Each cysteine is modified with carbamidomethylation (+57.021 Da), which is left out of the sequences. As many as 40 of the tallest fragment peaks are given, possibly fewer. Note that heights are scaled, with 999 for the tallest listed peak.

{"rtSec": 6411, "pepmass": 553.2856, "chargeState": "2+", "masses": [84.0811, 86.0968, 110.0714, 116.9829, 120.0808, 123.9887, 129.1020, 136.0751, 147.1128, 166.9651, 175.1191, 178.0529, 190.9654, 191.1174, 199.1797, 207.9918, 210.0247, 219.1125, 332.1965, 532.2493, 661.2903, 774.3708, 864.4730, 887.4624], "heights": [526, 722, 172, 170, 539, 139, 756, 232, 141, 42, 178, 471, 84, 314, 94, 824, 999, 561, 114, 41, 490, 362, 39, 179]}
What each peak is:
175.12: y1
532.25: y4
661.29: y5
774.37: y6
887.46: y7
219.11: b2
332.20: b3
191.12: a2
86.10: immonium L/I
120.08: immonium F
Suggested sequence: FALIENQDR [99%]
Error: +0.2 ppm
Share of listed intensity explained: 43%
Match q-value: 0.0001
Protein match: Aminotransferase (alaC, Q88PN2)
Taxon: Pseudomonas putida
Observed mass: 1104.557 Da
Order not fixed by the main ion series: F1-A2, N6-D8

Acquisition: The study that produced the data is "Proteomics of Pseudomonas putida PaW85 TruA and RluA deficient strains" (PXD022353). Sample from Pseudomonas putida KT2440. Cells grown in M9 glucose + casamino acids to mid-log (OD580 ~1.0); whole-cell proteome trypsin digested; label-free LC-MS/MS on Agilent 1200 nanoLC with LTQ Orbitrap XL; MaxQuant/Perseus quantification. Digest: trypsin. For these measurements the instrument was LTQ Orbitrap XL.